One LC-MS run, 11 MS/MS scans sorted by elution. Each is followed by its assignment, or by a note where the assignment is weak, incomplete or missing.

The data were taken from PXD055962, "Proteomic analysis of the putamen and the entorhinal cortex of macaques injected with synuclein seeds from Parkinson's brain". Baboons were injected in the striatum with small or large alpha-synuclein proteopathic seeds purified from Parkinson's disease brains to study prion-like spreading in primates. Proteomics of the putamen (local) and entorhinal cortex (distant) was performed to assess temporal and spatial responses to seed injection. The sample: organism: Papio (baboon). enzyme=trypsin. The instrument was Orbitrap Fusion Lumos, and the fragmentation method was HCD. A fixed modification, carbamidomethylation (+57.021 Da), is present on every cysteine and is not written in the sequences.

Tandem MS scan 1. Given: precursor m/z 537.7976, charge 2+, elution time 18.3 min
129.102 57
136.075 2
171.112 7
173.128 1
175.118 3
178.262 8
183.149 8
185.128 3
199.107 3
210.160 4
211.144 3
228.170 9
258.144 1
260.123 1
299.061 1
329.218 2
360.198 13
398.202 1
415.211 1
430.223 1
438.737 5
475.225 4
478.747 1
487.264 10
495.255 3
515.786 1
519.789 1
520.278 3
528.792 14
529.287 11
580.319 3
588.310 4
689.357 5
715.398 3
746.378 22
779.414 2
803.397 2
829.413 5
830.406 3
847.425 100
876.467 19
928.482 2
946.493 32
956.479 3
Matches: {"KVTGTLDANR": "high, 99%"}
Intensity explained: 62% | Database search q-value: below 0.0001
Ion assignments: 175.12 is y1 | 210.16 is b2-H2O | 211.14 is b2-NH3 | 228.17 is b2 | 258.14 is int VTG | 260.12 is int TGT | 329.22 is b3 | 360.20 is y3 | 415.21 is y8-H2O²⁺ | 475.23 is y4 | 528.79 is precursor-H2O²⁺ | 529.29 is precursor-NH3²⁺ | 588.31 is y5 | 689.36 is y6 | 715.40 is b7 | 746.38 is y7 | 829.41 is y8-H2O | 830.41 is y8-NH3 | 847.43 is y8 | 928.48 is y9-H2O | 946.49 is y9

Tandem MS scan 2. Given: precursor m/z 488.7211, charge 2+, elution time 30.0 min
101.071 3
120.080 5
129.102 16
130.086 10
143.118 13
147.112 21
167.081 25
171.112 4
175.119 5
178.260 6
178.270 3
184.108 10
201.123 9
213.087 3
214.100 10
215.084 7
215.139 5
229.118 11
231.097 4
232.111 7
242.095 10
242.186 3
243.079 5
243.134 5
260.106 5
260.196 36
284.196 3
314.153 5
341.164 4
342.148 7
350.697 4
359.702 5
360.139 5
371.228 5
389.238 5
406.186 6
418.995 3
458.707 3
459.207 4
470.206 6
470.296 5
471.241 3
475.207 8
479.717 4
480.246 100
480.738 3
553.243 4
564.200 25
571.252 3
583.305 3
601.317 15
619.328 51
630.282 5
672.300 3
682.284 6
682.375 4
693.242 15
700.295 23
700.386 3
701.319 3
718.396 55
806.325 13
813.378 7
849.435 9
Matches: no confident match

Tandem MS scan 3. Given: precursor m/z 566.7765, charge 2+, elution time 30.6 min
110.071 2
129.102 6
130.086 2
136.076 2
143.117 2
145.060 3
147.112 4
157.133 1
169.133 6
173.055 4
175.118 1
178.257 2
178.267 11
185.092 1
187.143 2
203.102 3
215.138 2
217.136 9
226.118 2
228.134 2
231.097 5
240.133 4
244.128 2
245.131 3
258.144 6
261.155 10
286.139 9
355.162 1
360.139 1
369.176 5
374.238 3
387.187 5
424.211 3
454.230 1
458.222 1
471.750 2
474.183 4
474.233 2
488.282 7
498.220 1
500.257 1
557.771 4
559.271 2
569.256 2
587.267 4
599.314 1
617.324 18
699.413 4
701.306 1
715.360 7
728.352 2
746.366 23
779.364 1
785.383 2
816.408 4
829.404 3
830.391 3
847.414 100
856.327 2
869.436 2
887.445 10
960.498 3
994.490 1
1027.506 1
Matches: no peptide assigned

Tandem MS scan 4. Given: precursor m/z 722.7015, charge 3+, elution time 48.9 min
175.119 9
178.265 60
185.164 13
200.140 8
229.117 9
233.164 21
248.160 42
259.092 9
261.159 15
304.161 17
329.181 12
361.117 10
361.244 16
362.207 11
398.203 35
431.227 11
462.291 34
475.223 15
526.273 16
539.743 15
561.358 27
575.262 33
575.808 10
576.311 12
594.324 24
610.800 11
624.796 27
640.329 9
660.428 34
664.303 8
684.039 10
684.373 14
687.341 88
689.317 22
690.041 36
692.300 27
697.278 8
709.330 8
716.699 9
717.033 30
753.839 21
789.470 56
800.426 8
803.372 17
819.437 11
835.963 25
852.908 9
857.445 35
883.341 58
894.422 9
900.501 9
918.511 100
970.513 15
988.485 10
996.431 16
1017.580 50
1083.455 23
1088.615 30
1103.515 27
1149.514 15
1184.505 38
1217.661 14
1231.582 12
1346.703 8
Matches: not identified
Seems to contain ions of: IFTSIGEDYDER, 2+, precursor 722.83. Ions: 175.12 is y1 | 261.16 is b2 | 304.16 is y2 | 362.21 is b3 | 697.28 is y5 | 883.34 is y7 | 996.43 is y8 | 1083.46 is y9 | 1184.51 is y10

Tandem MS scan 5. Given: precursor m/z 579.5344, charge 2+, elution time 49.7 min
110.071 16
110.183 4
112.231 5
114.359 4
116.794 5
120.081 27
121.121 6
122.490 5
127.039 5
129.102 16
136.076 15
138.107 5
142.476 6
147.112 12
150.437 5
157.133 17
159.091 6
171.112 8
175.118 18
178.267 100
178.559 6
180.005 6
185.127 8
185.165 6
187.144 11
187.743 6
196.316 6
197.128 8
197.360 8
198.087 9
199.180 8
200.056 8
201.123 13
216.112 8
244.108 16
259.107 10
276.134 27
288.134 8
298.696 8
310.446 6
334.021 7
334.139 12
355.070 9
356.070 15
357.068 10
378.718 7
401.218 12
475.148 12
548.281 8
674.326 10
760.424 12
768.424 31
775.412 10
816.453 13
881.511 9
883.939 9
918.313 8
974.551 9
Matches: unknown

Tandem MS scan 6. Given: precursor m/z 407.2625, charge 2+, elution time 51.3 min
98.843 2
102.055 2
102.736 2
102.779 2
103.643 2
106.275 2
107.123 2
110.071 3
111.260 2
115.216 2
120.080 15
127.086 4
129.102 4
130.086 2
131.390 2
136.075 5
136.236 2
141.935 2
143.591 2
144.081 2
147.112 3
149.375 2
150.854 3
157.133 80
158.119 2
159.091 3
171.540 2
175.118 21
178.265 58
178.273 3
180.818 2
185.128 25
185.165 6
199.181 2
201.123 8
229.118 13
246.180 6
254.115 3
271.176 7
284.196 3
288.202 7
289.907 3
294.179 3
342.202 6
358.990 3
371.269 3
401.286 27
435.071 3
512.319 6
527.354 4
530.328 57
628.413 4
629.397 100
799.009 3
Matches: {"ALVELLR": "fairly high, 85%", "other": "very low, 15%"}
Intensity explained: 67% | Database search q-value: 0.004
Ion assignments: 102.06 is E immonium | 157.13 is a2 | 175.12 is y1 | 185.13 is b2 | 201.12 is int VE-CO | 229.12 is int VE | 271.18 is y2-NH3 | 284.20 is b3 | 288.20 is y2 | 342.20 is int LVE | 401.29 is y3 | 512.32 is y4-H2O | 530.33 is y4 | 629.40 is y5

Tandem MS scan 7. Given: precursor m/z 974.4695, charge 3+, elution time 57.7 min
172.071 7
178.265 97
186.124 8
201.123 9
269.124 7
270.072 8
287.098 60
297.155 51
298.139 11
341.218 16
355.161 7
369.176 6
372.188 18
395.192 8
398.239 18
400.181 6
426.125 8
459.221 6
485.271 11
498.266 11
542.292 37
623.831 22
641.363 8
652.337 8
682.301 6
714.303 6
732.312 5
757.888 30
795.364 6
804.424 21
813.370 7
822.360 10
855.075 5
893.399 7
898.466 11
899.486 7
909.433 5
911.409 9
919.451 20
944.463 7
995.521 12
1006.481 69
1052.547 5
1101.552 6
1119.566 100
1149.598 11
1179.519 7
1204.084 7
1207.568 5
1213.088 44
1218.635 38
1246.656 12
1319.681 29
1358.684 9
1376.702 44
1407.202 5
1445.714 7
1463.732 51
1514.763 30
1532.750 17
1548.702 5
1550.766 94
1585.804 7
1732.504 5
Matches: {"[Acetyl]-SAPAQPPAEGTEGTAPGGGPPGPPPNLTSNR": "fairly high, 90%"}
Intensity explained: 18% | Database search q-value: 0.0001
Ion assignments: 298.14 is b3 | 369.18 is b4 | 498.27 is y9²⁺ | 623.83 is y12²⁺ | 652.34 is y13²⁺ | 757.89 is y16²⁺ | 898.47 is y8 | 995.52 is y9 | 1052.55 is y10 | 1149.60 is y11 | 1204.08 is y26-H2O²⁺ | 1213.09 is y26²⁺ | 1246.66 is y12 | 1514.76 is y16 | 1585.80 is y17

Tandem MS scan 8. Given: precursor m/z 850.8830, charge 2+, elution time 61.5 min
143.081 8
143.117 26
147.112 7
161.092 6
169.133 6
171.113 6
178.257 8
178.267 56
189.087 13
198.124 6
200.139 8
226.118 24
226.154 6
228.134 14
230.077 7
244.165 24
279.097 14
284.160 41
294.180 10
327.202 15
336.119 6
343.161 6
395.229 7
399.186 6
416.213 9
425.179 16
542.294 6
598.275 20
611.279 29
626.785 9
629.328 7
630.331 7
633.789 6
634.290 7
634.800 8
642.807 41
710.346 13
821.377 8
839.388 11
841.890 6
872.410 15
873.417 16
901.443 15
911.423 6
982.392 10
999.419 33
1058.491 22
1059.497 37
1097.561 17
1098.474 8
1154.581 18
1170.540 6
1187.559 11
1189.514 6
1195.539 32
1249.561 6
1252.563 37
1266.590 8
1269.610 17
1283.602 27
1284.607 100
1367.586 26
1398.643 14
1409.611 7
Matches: {"STNDDATYTVTAQGEK": "fairly high, 90%"}
Intensity explained: 11% | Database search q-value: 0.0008
Ion assignments: 147.11 is y1 | 161.09 is a2 | 189.09 is b2 | 633.79 is y12-NH3²⁺ | 634.29 is y12-NH3²⁺ isotope | 841.89 is precursor-H2O²⁺ | 1097.56 is y10 | 1266.59 is y12-NH3 | 1283.60 is y12 | 1398.64 is y13
Likely interfering peptide: STLNPQWNESFTFK, 2+, precursor 849.91. Ions: 294.18 is y2 | 395.23 is y3 | 416.21 is b4 | 542.29 is y4 | 629.33 is y5 | 872.41 is y7 | 1058.49 is y8

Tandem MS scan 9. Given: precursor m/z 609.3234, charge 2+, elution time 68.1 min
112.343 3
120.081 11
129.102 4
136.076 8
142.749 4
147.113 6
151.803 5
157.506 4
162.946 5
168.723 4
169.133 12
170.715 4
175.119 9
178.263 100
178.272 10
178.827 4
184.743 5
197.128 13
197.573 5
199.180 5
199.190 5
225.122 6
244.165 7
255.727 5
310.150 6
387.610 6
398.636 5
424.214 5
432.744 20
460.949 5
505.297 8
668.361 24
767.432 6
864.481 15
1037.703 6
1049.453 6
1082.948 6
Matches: {"[Gln->pyro-Glu]-QLEPVYSSLAK": "high, 99%"}
Intensity explained: 30% | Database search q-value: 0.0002
Ion assignments: 129.10 is y1-H2O | 136.08 is Y immonium | 147.11 is y1 | 197.13 is a2 | 225.12 is b2 | 432.74 is y8²⁺ | 505.30 is y5 | 668.36 is y6 | 767.43 is y7 | 864.48 is y8

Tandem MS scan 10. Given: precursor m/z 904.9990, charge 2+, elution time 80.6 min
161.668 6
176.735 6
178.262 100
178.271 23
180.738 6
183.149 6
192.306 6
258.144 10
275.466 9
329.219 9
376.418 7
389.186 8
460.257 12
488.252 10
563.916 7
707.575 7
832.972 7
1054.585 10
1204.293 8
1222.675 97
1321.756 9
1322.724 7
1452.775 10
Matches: {"VSGIMVPAPIQDLEALR": "fairly high, 90%"}
Intensity explained: 41% | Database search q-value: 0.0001
Ion assignments: 258.14 is int SGI | 389.19 is int SGIM | 460.26 is a5 | 488.25 is b5 | 1054.59 is y9 | 1222.68 is y11 | 1452.78 is y13

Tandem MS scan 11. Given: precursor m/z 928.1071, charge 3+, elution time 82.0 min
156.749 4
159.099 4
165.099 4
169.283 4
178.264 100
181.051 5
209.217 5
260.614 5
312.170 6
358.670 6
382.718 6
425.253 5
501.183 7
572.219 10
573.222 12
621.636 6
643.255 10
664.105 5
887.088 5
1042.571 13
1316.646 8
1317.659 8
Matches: none found